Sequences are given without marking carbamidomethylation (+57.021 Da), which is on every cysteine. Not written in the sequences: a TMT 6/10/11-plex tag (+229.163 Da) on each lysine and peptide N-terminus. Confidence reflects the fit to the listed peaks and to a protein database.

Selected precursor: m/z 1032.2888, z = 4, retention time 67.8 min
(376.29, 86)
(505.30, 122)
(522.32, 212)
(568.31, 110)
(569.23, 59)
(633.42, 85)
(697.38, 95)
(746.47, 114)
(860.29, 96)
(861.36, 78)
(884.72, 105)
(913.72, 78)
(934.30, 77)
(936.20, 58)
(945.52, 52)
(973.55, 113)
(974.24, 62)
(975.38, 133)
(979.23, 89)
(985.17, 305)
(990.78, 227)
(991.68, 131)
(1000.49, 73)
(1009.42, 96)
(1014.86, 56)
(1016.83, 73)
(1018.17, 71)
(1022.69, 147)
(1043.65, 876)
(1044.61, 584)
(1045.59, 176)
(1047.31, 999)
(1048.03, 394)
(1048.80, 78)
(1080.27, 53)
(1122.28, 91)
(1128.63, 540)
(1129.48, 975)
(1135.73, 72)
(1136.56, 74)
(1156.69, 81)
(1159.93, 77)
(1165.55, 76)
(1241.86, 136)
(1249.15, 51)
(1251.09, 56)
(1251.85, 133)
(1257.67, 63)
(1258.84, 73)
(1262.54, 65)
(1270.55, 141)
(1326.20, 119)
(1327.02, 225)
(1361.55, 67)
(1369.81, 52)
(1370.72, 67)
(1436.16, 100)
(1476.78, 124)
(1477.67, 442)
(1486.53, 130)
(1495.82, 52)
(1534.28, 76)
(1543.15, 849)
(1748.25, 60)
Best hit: LHQVWLEPEGMDSDLIYPQGLSMTLPAELQEK (fairly confident)
Elemental formula: C180[13C]8H295N41[15N]2O56S2; Matched intensity: 42%; Cleavages seen: 14 of 31; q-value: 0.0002; Source protein: 5-taurinomethyluridine-[tRNA] synthase subunit MTO1, mitochondrial (MTO1, Q9Y2Z2); Observed mass: 4125.126 Da
Fragment annotation:
- y(1), 376.29
- y(2), 505.30
- y(7)²⁺, 522.32
- b(7)²⁺, 568.31
- y(3), 633.42
- y(4), 746.47
- b(14)²⁺, 934.30
- y(15)²⁺, 936.20
- b(15)²⁺, 990.78
- y(7), 1043.65
- y(7) 13C, 1044.61
- b(16)²⁺, 1047.31
- b(17)²⁺, 1128.63
- b(7), 1135.73
- y(8), 1156.69
- y(9), 1257.67
- b(21)²⁺, 1326.20
- b(22)²⁺, 1369.81
- y(10)-H2O, 1370.72
- b(24)-H2O²⁺, 1476.78

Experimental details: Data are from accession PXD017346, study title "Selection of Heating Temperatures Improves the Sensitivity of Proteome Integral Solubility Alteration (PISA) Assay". The sample was sourced from Homo sapiens. The sample: material: cell line lysate. Digestion protease: trypsin. Instrument: Orbitrap Fusion (fragmentation by CID). Fragments were measured at unit resolution, so match them within 0.5 m/z.